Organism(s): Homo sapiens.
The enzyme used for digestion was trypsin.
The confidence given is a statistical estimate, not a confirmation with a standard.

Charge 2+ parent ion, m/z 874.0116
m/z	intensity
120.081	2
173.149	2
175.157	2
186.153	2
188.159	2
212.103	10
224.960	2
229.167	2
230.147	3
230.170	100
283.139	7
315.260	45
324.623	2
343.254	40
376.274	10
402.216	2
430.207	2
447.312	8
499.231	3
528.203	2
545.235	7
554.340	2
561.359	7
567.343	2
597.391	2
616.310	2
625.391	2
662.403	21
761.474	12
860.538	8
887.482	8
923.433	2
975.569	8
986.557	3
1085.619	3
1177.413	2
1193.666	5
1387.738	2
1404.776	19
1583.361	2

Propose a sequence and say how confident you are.
[+229.1629]-IPNAFDVVTNAK[+229.1629] (almost certain)

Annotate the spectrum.
376.27  y(1)
447.31  y(2)
561.36  y(3)
662.40  y(4)
761.47  y(5)
860.54  y(6)
975.57  y(7)
1193.67  y(9)
1404.78  y(11)
343.25  b(1)
554.34  b(3)
625.39  b(4)
887.48  b(6)
986.56  b(7)
1085.62  b(8)
1387.74  y(11)-NH3
315.26  a(1)
597.39  a(4)
212.10  int. PN
283.14  int. PNA
430.21  int. PNAF
545.24  int. PNAFD
120.08  F immonium
230.17  whole tag

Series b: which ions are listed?
b1, b3, b4, b6, b7 and b8.

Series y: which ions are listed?
y1, y2, y3, y4, y5, y6, y7, y9 and y11.

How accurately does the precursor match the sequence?
Theoretical m/z = 874.0114, thus error = +0.3 ppm.

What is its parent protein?
Mitogen-activated protein kinase 7 (MAPK7, Q13164), residues 86 to 97.